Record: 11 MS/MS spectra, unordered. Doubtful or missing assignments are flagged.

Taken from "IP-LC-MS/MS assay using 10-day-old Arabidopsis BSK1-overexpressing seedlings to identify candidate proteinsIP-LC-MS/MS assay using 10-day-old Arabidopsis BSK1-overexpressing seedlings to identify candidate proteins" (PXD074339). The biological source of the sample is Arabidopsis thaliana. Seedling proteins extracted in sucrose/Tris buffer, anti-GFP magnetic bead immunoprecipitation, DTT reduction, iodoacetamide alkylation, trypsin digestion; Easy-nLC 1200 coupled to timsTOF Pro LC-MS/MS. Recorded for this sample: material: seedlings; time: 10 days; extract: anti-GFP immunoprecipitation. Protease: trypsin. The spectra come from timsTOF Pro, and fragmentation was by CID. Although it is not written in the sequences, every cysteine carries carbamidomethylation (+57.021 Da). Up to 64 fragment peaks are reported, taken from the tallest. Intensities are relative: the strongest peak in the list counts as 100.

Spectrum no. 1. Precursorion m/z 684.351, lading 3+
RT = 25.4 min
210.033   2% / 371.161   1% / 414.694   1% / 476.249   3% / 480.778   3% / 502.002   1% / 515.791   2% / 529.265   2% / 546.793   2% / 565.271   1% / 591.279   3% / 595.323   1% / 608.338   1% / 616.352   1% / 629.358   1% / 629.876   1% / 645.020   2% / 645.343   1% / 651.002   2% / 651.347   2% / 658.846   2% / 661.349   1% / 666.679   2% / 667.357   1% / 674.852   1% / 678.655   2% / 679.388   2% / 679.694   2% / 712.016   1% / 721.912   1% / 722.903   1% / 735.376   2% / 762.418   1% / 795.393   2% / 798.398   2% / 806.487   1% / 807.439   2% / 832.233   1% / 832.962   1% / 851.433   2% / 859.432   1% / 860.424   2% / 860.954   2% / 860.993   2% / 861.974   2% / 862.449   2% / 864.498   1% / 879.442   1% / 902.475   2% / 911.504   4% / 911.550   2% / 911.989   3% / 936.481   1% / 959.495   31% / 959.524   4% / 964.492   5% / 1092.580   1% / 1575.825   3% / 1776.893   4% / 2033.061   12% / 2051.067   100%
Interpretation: TQTGKYDGLKPGTLDAETR - very likely, 90%
Chemical formula: C87H143N25O32
Fragment ions: {"2051.067": "precursor", "959.495": "y9", "964.492": "b9", "1575.825": "b15", "476.249": "y4", "591.279": "y5", "860.954": "y16 2+", "546.793": "b10 2+", "902.475": "y17-H2O 2+", "862.449": "y8", "629.358": "y12 2+", "595.323": "b11 2+", "661.349": "b6-H2O", "879.442": "b17-H2O 2+", "371.161": "b4-NH3", "1092.580": "b10"}

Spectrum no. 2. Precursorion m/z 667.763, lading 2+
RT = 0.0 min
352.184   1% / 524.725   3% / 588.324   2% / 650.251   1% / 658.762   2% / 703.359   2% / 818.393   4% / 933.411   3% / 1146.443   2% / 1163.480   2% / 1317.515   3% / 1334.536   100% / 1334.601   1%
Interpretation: GNDDDDDEQRR - very likely, 90%
Chemical formula: C48H75N19O26
Fragment ions: {"1334.536": "precursor", "818.393": "y6", "933.411": "y7", "524.725": "y8 2+", "588.324": "y4", "703.359": "y5", "658.762": "precursor-H2O 2+", "1163.480": "y9", "1146.443": "y9-NH3", "352.184": "y5 2+"}

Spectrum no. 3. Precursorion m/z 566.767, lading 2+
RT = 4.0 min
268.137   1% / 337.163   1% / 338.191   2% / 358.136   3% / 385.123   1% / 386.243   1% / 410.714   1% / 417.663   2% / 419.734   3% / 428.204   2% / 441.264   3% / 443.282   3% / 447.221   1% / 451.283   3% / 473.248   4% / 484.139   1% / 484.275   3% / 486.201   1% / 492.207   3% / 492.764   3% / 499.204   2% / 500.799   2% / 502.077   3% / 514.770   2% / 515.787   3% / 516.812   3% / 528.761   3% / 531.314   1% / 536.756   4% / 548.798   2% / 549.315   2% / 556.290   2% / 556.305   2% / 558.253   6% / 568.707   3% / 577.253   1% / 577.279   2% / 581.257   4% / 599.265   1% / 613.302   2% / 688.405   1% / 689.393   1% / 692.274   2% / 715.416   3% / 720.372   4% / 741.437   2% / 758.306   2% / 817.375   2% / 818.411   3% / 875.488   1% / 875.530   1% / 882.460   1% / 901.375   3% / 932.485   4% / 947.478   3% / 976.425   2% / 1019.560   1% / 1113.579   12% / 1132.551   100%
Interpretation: RGQVDGCNAR - very likely, 90%
Chemical formula: C42H73N19O16S
Fragment ions: {"558.253": "precursor-NH3 2+", "441.264": "b4", "976.425": "y9", "692.274": "y6", "556.290": "b5", "613.302": "b6", "577.253": "y5"}

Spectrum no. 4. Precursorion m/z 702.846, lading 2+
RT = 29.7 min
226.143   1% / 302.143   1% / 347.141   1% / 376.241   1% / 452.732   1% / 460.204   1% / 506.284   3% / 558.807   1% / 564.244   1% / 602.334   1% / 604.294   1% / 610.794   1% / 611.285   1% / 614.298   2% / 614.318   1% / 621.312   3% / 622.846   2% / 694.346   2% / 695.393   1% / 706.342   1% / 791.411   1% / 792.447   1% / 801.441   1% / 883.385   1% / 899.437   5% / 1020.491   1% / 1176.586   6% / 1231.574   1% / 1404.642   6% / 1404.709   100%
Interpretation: IDRNDAVDSMLR - very likely, 90%
Chemical formula: C56H97N19O21S
Fragment ions: {"1404.709": "precursor", "1176.586": "y10", "899.437": "b8", "506.284": "y4", "621.312": "y5", "694.346": "precursor-NH3 2+", "614.298": "b5", "604.294": "y5-NH3", "1020.491": "y9", "791.411": "y7"}

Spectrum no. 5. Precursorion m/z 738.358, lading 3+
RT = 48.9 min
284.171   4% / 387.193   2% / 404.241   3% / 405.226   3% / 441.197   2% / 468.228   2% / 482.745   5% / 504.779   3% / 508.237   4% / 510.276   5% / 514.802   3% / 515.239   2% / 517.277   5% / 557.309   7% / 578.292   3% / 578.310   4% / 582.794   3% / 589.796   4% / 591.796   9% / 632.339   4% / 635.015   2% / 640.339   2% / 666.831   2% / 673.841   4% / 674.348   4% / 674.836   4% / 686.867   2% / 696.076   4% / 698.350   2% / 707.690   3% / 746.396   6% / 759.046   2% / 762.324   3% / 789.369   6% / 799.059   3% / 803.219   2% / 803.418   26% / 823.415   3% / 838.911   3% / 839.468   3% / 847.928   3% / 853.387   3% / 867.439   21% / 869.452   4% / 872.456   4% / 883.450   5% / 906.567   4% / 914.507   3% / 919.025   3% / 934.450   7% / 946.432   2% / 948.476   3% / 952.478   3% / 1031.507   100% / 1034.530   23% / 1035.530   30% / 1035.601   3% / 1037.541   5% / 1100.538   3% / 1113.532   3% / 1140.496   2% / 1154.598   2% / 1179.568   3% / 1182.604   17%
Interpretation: FYEKEGLPAFPMGNIDQTR - very likely, 90%
Chemical formula: C100H149N25O30S
Fragment ions: {"1031.507": "y9", "1035.530": "b9", "803.418": "y7", "867.439": "b7", "1182.604": "b10", "591.796": "b10 2+", "934.450": "y8", "746.396": "y6", "482.745": "b8 2+", "589.796": "y10 2+", "674.348": "y12 2+ isotope", "632.339": "y5", "673.841": "y12 2+", "582.794": "b10-H2O 2+", "823.415": "y15 2+", "847.928": "b15 2+", "838.911": "b15-H2O 2+", "1154.598": "a10", "387.193": "internal EKE", "640.339": "b11 2+"}

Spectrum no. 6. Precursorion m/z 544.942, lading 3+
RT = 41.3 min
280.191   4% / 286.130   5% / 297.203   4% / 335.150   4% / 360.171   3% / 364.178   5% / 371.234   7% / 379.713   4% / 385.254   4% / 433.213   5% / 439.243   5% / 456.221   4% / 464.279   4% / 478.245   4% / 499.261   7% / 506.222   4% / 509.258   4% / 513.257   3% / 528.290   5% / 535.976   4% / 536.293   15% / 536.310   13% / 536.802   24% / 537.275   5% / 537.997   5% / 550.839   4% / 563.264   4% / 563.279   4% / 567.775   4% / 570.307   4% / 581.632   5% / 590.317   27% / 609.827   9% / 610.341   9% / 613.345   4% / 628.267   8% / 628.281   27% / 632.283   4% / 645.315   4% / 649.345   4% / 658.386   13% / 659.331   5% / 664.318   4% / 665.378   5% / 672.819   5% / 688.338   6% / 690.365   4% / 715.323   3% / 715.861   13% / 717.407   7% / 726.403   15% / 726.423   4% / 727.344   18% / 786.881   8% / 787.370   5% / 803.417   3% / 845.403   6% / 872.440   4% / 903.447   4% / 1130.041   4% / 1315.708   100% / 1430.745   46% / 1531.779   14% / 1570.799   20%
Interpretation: TTDPFPLRDPNFGR - very likely, 90%
Chemical formula: C73H109N21O22
Fragment ions: {"1315.708": "y11", "1430.745": "y12", "590.317": "y5", "536.293": "y9 2+", "726.403": "internal PFPLRD", "1531.779": "y13", "715.861": "y12 2+", "609.827": "y10 2+", "649.345": "y11-H2O 2+", "513.257": "b9-H2O 2+"}

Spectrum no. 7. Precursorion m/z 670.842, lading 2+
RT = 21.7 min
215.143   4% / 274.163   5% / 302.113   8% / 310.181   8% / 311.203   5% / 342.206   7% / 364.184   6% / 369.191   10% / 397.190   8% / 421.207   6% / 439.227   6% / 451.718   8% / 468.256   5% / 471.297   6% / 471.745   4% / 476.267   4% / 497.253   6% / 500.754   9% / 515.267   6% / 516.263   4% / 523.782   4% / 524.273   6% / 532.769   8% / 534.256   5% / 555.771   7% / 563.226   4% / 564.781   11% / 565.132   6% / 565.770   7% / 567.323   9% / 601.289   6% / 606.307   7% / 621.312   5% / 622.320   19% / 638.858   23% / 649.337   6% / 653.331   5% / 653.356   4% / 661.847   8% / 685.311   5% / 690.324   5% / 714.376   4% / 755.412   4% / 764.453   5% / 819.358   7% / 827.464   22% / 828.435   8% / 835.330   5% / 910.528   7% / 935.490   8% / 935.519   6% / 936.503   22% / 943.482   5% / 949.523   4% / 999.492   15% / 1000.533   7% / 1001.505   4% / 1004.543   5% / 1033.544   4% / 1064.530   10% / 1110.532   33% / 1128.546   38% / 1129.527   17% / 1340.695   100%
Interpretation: VIEGDLM[Oxidation]KEYK - near certain, 98%
Chemical formula: C59H97N13O20S
Fragment ions: {"1340.695": "precursor", "1128.546": "y9", "1110.532": "y9-H2O", "999.492": "y8", "564.781": "y9 2+", "567.323": "y4", "310.181": "y2", "661.847": "precursor-H2O 2+", "935.490": "y8-CH4SO", "342.206": "b3", "555.771": "y9-H2O 2+", "421.207": "y3-H2O", "439.227": "y3", "621.312": "y10 2+", "471.745": "y7 2+", "516.263": "b9 2+"}

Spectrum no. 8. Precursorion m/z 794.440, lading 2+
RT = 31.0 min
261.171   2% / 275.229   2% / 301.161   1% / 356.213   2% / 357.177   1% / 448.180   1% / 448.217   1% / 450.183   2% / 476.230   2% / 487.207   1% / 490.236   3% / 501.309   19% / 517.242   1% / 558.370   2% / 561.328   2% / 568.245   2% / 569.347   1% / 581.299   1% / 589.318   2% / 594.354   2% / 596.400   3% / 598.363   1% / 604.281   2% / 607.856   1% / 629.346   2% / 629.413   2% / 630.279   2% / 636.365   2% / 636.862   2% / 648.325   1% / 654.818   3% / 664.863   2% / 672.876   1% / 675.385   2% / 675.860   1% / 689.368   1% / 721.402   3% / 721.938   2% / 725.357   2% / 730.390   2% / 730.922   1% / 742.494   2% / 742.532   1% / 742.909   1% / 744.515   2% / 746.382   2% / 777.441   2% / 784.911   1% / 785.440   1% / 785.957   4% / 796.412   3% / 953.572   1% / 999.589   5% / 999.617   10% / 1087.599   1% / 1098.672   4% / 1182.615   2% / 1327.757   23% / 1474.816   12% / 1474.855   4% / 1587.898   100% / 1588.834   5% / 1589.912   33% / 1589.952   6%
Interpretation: LFGGDVGAELKPEKK - very likely, 90%
Chemical formula: C72H118N18O22
Fragment ions: {"1587.898": "precursor", "1327.757": "y13", "501.309": "y4", "1474.816": "y14", "999.589": "y9", "1098.672": "y10", "721.402": "b14 2+", "490.236": "b5", "629.413": "y5", "742.494": "y6", "589.318": "b6", "785.440": "precursor-H2O 2+", "1087.599": "b11"}

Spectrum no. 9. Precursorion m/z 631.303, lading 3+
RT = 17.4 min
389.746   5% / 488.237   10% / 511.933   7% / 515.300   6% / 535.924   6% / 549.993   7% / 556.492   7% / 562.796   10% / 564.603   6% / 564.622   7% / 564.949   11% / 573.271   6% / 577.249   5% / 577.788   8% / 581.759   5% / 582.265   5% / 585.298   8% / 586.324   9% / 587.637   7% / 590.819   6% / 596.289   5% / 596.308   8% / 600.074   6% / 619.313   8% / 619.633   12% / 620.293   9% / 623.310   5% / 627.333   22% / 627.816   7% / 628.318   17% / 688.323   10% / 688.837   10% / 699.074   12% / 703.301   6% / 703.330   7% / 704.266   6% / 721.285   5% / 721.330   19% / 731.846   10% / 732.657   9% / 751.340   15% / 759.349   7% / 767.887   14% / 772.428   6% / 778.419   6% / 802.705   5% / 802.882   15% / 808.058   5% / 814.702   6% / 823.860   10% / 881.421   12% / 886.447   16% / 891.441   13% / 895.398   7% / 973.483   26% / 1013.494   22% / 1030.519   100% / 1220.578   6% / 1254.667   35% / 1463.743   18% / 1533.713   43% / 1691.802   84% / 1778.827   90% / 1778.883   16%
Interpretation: ISSAASHDSEELYGGGRR - very likely, 90%
Chemical formula: C77H122N26O30
Fragment ions: {"1778.827": "y17", "1691.802": "y16", "1533.713": "y14", "802.882": "y15 2+", "751.340": "b8-H2O", "688.323": "y12 2+", "731.846": "y13 2+", "564.603": "y16 3+", "1220.578": "y11-H2O"}

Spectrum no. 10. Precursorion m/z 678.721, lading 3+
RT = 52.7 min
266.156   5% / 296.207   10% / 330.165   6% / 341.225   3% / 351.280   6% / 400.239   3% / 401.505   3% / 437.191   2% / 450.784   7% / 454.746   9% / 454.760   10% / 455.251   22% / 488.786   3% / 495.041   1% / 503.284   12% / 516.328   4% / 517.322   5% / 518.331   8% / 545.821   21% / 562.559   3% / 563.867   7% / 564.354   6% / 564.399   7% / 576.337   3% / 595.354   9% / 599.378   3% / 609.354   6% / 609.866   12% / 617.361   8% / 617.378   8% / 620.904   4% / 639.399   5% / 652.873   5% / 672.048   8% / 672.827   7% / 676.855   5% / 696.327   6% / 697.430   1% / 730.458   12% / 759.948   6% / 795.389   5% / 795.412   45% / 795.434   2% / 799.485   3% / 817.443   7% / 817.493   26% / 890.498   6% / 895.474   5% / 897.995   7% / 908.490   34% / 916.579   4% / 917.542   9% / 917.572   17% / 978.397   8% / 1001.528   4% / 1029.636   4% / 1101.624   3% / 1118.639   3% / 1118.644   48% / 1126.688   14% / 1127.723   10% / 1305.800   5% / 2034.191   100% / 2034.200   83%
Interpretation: KLATEHDIPIVSLTDLIR - very likely, 90%
Chemical formula: C91H156N24O28
Fragment ions: {"908.490": "b8", "817.493": "y7", "1126.688": "y10", "730.458": "y6", "503.284": "b9 2+", "454.746": "b8 2+", "617.361": "y5", "817.443": "b15 2+", "609.354": "b11 2+", "759.948": "b14 2+", "652.873": "b12 2+", "795.389": "b7", "1029.636": "y9", "1118.639": "b10", "799.485": "y7-H2O", "400.239": "y7-H2O 2+"}

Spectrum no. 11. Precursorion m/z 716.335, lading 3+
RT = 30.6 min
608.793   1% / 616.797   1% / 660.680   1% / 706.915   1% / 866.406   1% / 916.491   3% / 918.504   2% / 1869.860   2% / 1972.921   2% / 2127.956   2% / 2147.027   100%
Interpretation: FLPRDENDEDVEDLERR - toss-up, 60%
Fragment ions: {"916.491": "y7", "1972.921": "b16"}